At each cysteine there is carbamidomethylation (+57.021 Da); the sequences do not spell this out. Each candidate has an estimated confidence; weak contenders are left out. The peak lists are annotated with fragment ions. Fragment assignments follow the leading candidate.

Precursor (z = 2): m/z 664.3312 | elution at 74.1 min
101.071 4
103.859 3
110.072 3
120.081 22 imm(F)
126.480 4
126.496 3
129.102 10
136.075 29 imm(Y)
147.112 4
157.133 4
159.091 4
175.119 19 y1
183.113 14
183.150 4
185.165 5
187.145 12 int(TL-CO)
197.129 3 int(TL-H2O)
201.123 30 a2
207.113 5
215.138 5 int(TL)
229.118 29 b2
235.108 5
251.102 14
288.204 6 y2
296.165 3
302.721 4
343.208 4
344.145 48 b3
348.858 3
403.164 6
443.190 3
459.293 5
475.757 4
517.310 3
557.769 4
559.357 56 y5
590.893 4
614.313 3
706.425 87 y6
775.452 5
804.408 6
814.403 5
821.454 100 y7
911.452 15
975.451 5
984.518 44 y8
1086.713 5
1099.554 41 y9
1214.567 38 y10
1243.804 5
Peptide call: IDDYN(deam)FGTLLR [high, 99%]
Monoisotopic mass: 1326.6456 Da
Matched intensity: 76%
Bonds covered: 8 of 10
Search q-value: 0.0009
Protein match: Protein PBDC1 homolog (SMACR_08614, A0A8S8ZHK7)
Measured neutral mass: 1326.648 Da
Stretches of unproven order: G7-L9

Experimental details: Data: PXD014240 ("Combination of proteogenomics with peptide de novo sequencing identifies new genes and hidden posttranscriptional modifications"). Derived from Sordaria macrospora. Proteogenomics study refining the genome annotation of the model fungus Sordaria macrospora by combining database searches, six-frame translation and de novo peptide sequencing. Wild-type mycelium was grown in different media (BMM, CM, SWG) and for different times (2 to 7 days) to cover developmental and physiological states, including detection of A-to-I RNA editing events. Sample conditions: strain: R19027 (wild type); genotype: wild type; genome: PRJNA391581; material: mycelium; time: 7 days; medium: BMM liquid medium; method: trypsin digestion, pH 8. Cleaved with trypsin.